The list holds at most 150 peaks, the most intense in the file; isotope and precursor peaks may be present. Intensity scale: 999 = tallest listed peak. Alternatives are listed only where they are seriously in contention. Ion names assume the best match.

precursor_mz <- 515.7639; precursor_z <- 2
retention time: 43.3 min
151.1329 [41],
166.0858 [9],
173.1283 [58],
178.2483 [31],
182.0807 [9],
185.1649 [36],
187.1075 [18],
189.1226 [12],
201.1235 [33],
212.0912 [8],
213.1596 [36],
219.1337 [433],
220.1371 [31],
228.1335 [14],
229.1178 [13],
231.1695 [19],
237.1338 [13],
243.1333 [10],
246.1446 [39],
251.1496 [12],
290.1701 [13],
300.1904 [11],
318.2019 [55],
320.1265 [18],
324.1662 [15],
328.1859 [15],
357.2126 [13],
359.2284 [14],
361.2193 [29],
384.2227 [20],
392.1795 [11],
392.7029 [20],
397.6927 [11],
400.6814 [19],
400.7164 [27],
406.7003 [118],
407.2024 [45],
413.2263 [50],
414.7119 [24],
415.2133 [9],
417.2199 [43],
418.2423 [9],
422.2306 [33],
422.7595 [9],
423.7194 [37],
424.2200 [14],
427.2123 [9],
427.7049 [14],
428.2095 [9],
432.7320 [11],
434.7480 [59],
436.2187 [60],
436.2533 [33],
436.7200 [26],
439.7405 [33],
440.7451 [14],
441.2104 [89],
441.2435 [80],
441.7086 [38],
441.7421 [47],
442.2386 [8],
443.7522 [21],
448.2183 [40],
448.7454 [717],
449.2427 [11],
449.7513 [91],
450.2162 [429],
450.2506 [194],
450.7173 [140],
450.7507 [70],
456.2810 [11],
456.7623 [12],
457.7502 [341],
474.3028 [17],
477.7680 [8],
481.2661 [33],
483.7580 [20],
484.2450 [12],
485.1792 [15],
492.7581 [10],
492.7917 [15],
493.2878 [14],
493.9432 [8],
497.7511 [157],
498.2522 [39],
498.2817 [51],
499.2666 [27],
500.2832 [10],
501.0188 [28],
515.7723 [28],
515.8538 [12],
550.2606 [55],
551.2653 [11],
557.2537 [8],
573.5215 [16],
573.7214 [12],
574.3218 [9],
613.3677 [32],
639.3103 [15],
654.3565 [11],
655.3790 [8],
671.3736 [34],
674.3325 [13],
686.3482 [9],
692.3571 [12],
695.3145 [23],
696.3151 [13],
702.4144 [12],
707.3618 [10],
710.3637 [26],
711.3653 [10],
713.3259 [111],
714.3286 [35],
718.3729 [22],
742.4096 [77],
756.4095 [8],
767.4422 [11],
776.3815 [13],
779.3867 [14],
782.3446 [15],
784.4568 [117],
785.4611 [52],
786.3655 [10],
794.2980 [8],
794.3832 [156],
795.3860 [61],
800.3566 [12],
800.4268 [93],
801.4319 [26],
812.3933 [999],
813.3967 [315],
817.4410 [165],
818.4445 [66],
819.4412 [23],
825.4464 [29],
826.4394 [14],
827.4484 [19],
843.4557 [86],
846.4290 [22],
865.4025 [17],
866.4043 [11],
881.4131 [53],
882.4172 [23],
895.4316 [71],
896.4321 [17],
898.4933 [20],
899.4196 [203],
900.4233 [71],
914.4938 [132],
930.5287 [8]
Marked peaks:
187.1075: internal VS
201.1235: y2-H2O+
219.1337: y2+
220.1371: y2+ iso1
237.1338: b2+
300.1904: y3-H2O+
318.2019: y3+
324.1662: b3+
392.1795: internal EYV
397.6927: b7-H2O++
406.7003: b7++
407.2024: b7++ iso1
441.2104: b8-H2O++
441.7086: b8-H2O++ iso1
450.2162: b8++
450.7173: b8++ iso1
481.2661: y4+
550.2606: b5+
551.2653: b5+ iso1
695.3145: b6-H2O+
696.3151: b6-H2O+ iso1
707.3618: y6+
713.3259: b6+
714.3286: b6+ iso1
776.3815: y7-H2O+
812.3933: b7+
813.3967: b7+ iso1
881.4131: b8-H2O+
882.4172: b8-H2O+ iso1
899.4196: b8+
900.4233: b8+ iso1
Sequence: VHSPEYVSL (0.99)
Chemical formula: C47H71N11O15; Cleavages seen: 6 of 8; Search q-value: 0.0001; Protein's organism: Homo sapiens; Neutral mass: 1029.513 Da; Stretches of unproven order: V1-H2, P4-E5

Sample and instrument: Sample: Homo sapiens. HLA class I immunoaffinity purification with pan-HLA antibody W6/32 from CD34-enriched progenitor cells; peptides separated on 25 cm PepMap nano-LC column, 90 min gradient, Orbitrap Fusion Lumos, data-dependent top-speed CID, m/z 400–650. The sample: material: CD34-enriched hematopoietic progenitor cells from mobilized blood; clinical group: benign (no hematological malignancy); extract: HLA class I peptides (W6/32 immunoaffinity); method: nano-LC-MS/MS, Orbitrap Fusion Lumos, CID, positive. Protease treatment was omitted before the peptides were measured. MS2 fragmentation method: CID.